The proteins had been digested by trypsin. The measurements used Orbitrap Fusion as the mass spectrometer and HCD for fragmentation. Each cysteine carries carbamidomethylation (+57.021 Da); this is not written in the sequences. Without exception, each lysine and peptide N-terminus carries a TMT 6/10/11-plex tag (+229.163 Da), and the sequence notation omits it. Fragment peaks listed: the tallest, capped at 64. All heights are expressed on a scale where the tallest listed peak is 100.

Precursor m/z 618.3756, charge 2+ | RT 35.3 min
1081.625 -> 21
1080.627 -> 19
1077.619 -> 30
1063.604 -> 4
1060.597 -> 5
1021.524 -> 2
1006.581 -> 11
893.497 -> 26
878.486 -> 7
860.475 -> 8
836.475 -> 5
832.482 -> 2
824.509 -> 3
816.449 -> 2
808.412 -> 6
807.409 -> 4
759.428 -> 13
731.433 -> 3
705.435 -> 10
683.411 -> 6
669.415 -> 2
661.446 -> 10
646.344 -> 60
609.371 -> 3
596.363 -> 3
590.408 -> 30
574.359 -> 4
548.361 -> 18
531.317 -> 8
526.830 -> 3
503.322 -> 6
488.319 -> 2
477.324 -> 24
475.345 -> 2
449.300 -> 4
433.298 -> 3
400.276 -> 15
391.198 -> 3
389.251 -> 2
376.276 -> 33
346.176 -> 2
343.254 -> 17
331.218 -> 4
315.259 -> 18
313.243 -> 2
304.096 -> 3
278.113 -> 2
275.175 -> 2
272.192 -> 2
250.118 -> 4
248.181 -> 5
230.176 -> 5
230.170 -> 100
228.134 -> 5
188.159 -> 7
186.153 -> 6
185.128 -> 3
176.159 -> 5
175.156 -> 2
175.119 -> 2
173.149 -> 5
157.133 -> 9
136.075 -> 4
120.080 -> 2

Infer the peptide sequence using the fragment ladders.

The uncharged mass of the precursor at m/z 618.3756 (2+) is 1234.737 Da.

Reading from the C-terminal end, the y series starts at water plus a proton (19.018):
y1 376.276: +357.258 = K(+229.16)
y2 477.324: +101.048 = T
y3 590.408: +113.084 = L/I
y4 705.435: +115.027 = D
y5 836.475: +131.040 = M
y6 893.497: +57.022 = G
How far from the last y ion to MH+? 342.25 = L/I with the terminal +229.16

Beginning at a proton (1.007), read the b ions from the N-terminus:
b1 343.254: +342.247 = L/I with the terminal +229.16
b2 400.276: +57.022 = G
b3 531.317: +131.041 = M
b4 646.344: +115.027 = D
b5 759.428: +113.084 = L/I
b6 860.475: +101.047 = T
Gap between the last b ion and the whole peptide (MH+, less water): 357.26 = K(+229.16)

For the matched peptide, LGMDLTK, the calculated mass is 1234.736 Da. These steps cannot tell L from I.

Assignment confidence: very high
Fragment assignments: 376.276 y1 +K, 477.324 y2 +T, 590.408 y3 +L, 705.435 y4 +D, 836.475 y5 +M, 893.497 y6 +G, 343.254 b1 +L, 400.276 b2 +G, 531.317 b3 +M, 646.344 b4 +D, 759.428 b5 +L, 860.475 b6 +T, 315.259 a1, 503.322 a3, 731.433 a5, 832.482 a6, 609.371 prec-H2O²⁺, 304.096 internal GMD, 230.170 whole tag